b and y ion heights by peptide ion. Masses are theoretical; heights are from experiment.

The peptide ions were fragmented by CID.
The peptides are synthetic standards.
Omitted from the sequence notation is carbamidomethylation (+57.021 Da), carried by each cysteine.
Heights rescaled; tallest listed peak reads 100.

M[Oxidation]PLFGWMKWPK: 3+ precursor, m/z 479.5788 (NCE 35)
[
<mz>244.1656</mz><i>7</i> y2
<mz>245.0954</mz><i>7</i> b2
<mz>279.6736</mz><i>3</i> y4++
<mz>345.1938</mz><i>10</i> y5++
<mz>358.1795</mz><i>10</i> b3
<mz>430.2449</mz><i>23</i> y3
<mz>438.2335</mz><i>7</i> y6++
<mz>466.7442</mz><i>37</i> y7++
<mz>540.2784</mz><i>100</i> y8++
<mz>558.3398</mz><i>13</i> y4
<mz>562.2694</mz><i>7</i> b5
<mz>597.2853</mz><i>63</i> b9++
<mz>645.8118</mz><i>97</i> b10++
<mz>689.3803</mz><i>10</i> y5
<mz>748.3487</mz><i>3</i> b6
]

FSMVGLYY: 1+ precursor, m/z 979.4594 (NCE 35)
[
<mz>345.1445</mz><i>5</i> y2
<mz>366.1482</mz><i>2</i> b3
<mz>458.2286</mz><i>2</i> y3
<mz>465.2166</mz><i>5</i> b4
<mz>515.2500</mz><i>6</i> y4
<mz>522.2381</mz><i>5</i> b5
<mz>614.3184</mz><i>14</i> y5
<mz>635.3221</mz><i>53</i> b6
<mz>745.3589</mz><i>11</i> y6
<mz>798.3855</mz><i>100</i> b7
]

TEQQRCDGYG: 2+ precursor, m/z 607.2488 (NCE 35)
[
<mz>231.0975</mz><i>5</i> b2
<mz>239.1026</mz><i>8</i> y2
<mz>296.1241</mz><i>3</i> y3
<mz>359.1561</mz><i>4</i> b3
<mz>411.1510</mz><i>2</i> y4
<mz>459.6903</mz><i>3</i> b7++
<mz>487.2147</mz><i>4</i> b4
<mz>488.2011</mz><i>11</i> b8++
<mz>492.2036</mz><i>30</i> y8++
<mz>556.7249</mz><i>20</i> y9++
<mz>569.7327</mz><i>100</i> b9++
<mz>571.1817</mz><i>14</i> y5
<mz>643.3158</mz><i>12</i> b5
<mz>727.2828</mz><i>14</i> y6
<mz>803.3464</mz><i>11</i> b6
<mz>855.3414</mz><i>11</i> y7
<mz>918.3734</mz><i>15</i> b7
<mz>975.3949</mz><i>13</i> b8
<mz>983.4000</mz><i>17</i> y8
]

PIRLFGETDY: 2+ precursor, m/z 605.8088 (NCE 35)
[
<mz>182.0812</mz><i>9</i> y1
<mz>211.1441</mz><i>1</i> b2
<mz>297.1081</mz><i>8</i> y2
<mz>367.2452</mz><i>7</i> b3
<mz>398.1558</mz><i>6</i> y3
<mz>407.2345</mz><i>7</i> b7++
<mz>457.7584</mz><i>5</i> b8++
<mz>480.3293</mz><i>6</i> b4
<mz>500.7404</mz><i>6</i> y8++
<mz>515.2719</mz><i>100</i> b9++
<mz>584.2198</mz><i>5</i> y5
<mz>627.3977</mz><i>20</i> b5
<mz>684.4191</mz><i>5</i> b6
<mz>731.2883</mz><i>4</i> y6
<mz>813.4617</mz><i>23</i> b7
<mz>844.3723</mz><i>4</i> y7
<mz>914.5094</mz><i>13</i> b8
<mz>1000.4734</mz><i>6</i> y8
<mz>1029.5364</mz><i>28</i> b9
]

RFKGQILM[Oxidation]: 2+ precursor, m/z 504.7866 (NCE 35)
[
<mz>166.0532</mz><i>46</i> y1
<mz>279.1373</mz><i>58</i> y2
<mz>304.1768</mz><i>12</i> b2
<mz>365.7216</mz><i>27</i> b6++
<mz>392.2214</mz><i>12</i> y3
<mz>422.2636</mz><i>73</i> b7++
<mz>432.2718</mz><i>38</i> b3
<mz>489.2932</mz><i>8</i> b4
<mz>577.3014</mz><i>4</i> y5
<mz>617.3518</mz><i>35</i> b5
<mz>705.3964</mz><i>4</i> y6
<mz>730.4359</mz><i>100</i> b6
<mz>843.5200</mz><i>100</i> b7
]

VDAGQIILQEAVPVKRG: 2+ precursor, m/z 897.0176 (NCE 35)
[
<mz>343.1612</mz><i>2</i> b4
<mz>360.2354</mz><i>2</i> y3
<mz>459.3038</mz><i>1</i> y4
<mz>471.2198</mz><i>4</i> b5
<mz>548.8273</mz><i>2</i> y10++
<mz>556.3566</mz><i>100</i> y5
<mz>584.3038</mz><i>6</i> b6
<mz>605.3693</mz><i>2</i> y11++
<mz>655.4250</mz><i>17</i> y6
<mz>661.9114</mz><i>4</i> y12++
<mz>697.3879</mz><i>8</i> b7
<mz>725.9407</mz><i>3</i> y13++
<mz>726.4621</mz><i>21</i> y7
<mz>754.4514</mz><i>8</i> y14++
<mz>781.4510</mz><i>3</i> b15++
<mz>789.9699</mz><i>91</i> y15++
<mz>810.4720</mz><i>9</i> b8
<mz>847.4834</mz><i>5</i> y16++
<mz>855.5047</mz><i>24</i> y8
<mz>859.5016</mz><i>16</i> b16++
<mz>938.5306</mz><i>4</i> b9
<mz>983.5632</mz><i>30</i> y9
<mz>1067.5731</mz><i>8</i> b10
<mz>1096.6473</mz><i>43</i> y10
<mz>1138.6102</mz><i>17</i> b11
<mz>1209.7313</mz><i>36</i> y11
<mz>1237.6787</mz><i>16</i> b12
<mz>1322.8154</mz><i>8</i> y12
<mz>1433.7998</mz><i>1</i> b14
]

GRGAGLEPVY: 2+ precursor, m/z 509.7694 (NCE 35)
[
<mz>182.0812</mz><i>15</i> y1
<mz>281.1496</mz><i>8</i> y2
<mz>342.1884</mz><i>2</i> b4
<mz>369.6983</mz><i>15</i> b8++
<mz>378.2024</mz><i>70</i> y3
<mz>399.2099</mz><i>2</i> b5
<mz>419.2325</mz><i>100</i> b9++
<mz>481.2587</mz><i>2</i> y9++
<mz>641.3365</mz><i>90</i> b7
<mz>677.3505</mz><i>1</i> y6
<mz>738.3893</mz><i>2</i> b8
<mz>837.4577</mz><i>40</i> b9
]

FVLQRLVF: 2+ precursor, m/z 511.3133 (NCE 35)
[
<mz>166.0863</mz><i>18</i> y1
<mz>247.1441</mz><i>24</i> b2
<mz>265.1547</mz><i>10</i> y2
<mz>322.6976</mz><i>1</i> b5++
<mz>360.2282</mz><i>5</i> b3
<mz>379.2396</mz><i>15</i> b6++
<mz>388.2449</mz><i>15</i> y6++
<mz>428.7738</mz><i>100</i> b7++
<mz>437.7791</mz><i>1</i> y7++
<mz>488.2867</mz><i>9</i> b4
<mz>534.3398</mz><i>8</i> y4
<mz>644.3879</mz><i>8</i> b5
<mz>662.3984</mz><i>13</i> y5
<mz>757.4719</mz><i>30</i> b6
<mz>775.4825</mz><i>57</i> y6
<mz>856.5403</mz><i>51</i> b7
<mz>874.5509</mz><i>1</i> y7
]

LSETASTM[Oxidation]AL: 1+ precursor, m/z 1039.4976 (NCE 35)
[
<mz>330.1660</mz><i>3</i> b3
<mz>350.1744</mz><i>5</i> y3
<mz>431.2137</mz><i>5</i> b4
<mz>451.2221</mz><i>21</i> y4
<mz>502.2508</mz><i>29</i> b5
<mz>538.2542</mz><i>56</i> y5
<mz>589.2828</mz><i>3</i> b6
<mz>609.2913</mz><i>30</i> y6
<mz>690.3304</mz><i>14</i> b7
<mz>710.3389</mz><i>47</i> y7
<mz>837.3658</mz><i>36</i> b8
<mz>839.3815</mz><i>27</i> y8
<mz>908.4030</mz><i>100</i> b9
<mz>926.4135</mz><i>8</i> y9
]

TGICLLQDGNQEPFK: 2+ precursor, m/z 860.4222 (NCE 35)
[
<mz>272.1605</mz><i>2</i> b3
<mz>294.1812</mz><i>4</i> y2
<mz>391.2340</mz><i>59</i> y3
<mz>432.1911</mz><i>10</i> b4
<mz>520.2766</mz><i>27</i> y4
<mz>545.2752</mz><i>24</i> b5
<mz>588.2882</mz><i>2</i> y10++
<mz>648.3351</mz><i>12</i> y5
<mz>658.3593</mz><i>32</i> b6
<mz>724.8456</mz><i>29</i> y12++
<mz>762.3781</mz><i>12</i> y6
<mz>781.3876</mz><i>13</i> y13++
<mz>786.4178</mz><i>22</i> b7
<mz>809.8983</mz><i>2</i> y14++
<mz>819.3995</mz><i>62</i> y7
<mz>901.4448</mz><i>28</i> b8
<mz>934.4265</mz><i>90</i> y8
<mz>958.4662</mz><i>5</i> b9
<mz>1062.4851</mz><i>100</i> y9
<mz>1072.5092</mz><i>7</i> b10
<mz>1175.5691</mz><i>77</i> y10
<mz>1200.5677</mz><i>23</i> b11
<mz>1288.6532</mz><i>30</i> y11
<mz>1329.6104</mz><i>55</i> b12
<mz>1426.6631</mz><i>1</i> b13
<mz>1448.6838</mz><i>11</i> y12
<mz>1573.7316</mz><i>7</i> b14
]

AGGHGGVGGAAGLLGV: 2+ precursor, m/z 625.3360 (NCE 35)
[
<mz>288.1918</mz><i>12</i> y3
<mz>323.1462</mz><i>1</i> b4
<mz>401.2758</mz><i>2</i> y4
<mz>425.2017</mz><i>7</i> b12++
<mz>437.1891</mz><i>2</i> b6
<mz>458.2973</mz><i>5</i> y5
<mz>481.7438</mz><i>80</i> b13++
<mz>529.3344</mz><i>36</i> y6
<mz>536.2576</mz><i>10</i> b7
<mz>538.2858</mz><i>100</i> b14++
<mz>561.3067</mz><i>2</i> y14++
<mz>566.7965</mz><i>48</i> b15++
<mz>593.2791</mz><i>6</i> b8
<mz>600.3715</mz><i>2</i> y7
<mz>650.3005</mz><i>3</i> b9
<mz>657.3930</mz><i>2</i> y8
<mz>714.4145</mz><i>6</i> y9
<mz>721.3376</mz><i>12</i> b10
<mz>792.3748</mz><i>16</i> b11
<mz>849.3962</mz><i>12</i> b12
<mz>927.5258</mz><i>2</i> y12
<mz>962.4802</mz><i>62</i> b13
<mz>1075.5643</mz><i>6</i> b14
]

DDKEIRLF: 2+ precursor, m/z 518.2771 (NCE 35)
[
<mz>166.0863</mz><i>1</i> y1
<mz>231.0612</mz><i>2</i> b2
<mz>244.6030</mz><i>2</i> b4++
<mz>279.1703</mz><i>2</i> y2
<mz>359.1561</mz><i>4</i> b3
<mz>379.1956</mz><i>6</i> b6++
<mz>403.2502</mz><i>55</i> y6++
<mz>435.2714</mz><i>21</i> y3
<mz>460.7636</mz><i>100</i> y7++
<mz>488.1987</mz><i>12</i> b4
<mz>548.3555</mz><i>40</i> y4
<mz>601.2828</mz><i>3</i> b5
<mz>677.3981</mz><i>52</i> y5
<mz>757.3839</mz><i>5</i> b6
<mz>805.4930</mz><i>4</i> y6
<mz>870.4680</mz><i>1</i> b7
]

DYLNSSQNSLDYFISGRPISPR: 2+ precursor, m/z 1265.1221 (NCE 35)
[
<mz>569.3406</mz><i>6</i> y5
<mz>646.8591</mz><i>11</i> y11++
<mz>782.4631</mz><i>2</i> y7
<mz>804.4307</mz><i>2</i> y14++
<mz>808.3472</mz><i>1</i> b7
<mz>861.4521</mz><i>2</i> y15++
<mz>869.4952</mz><i>2</i> y8
<mz>922.3901</mz><i>2</i> b8
<mz>925.4814</mz><i>1</i> y16++
<mz>1009.4221</mz><i>1</i> b9
<mz>1012.5134</mz><i>3</i> y18++
<mz>1069.5349</mz><i>3</i> y19++
<mz>1086.0238</mz><i>1</i> b19++
<mz>1122.5062</mz><i>4</i> b10
<mz>1126.0769</mz><i>2</i> y20++
<mz>1129.6477</mz><i>3</i> y10
<mz>1207.6086</mz><i>100</i> y21++
<mz>1237.5331</mz><i>5</i> b11
<mz>1292.7109</mz><i>52</i> y11
<mz>1407.7379</mz><i>2</i> y12
<mz>1960.9036</mz><i>3</i> b17
]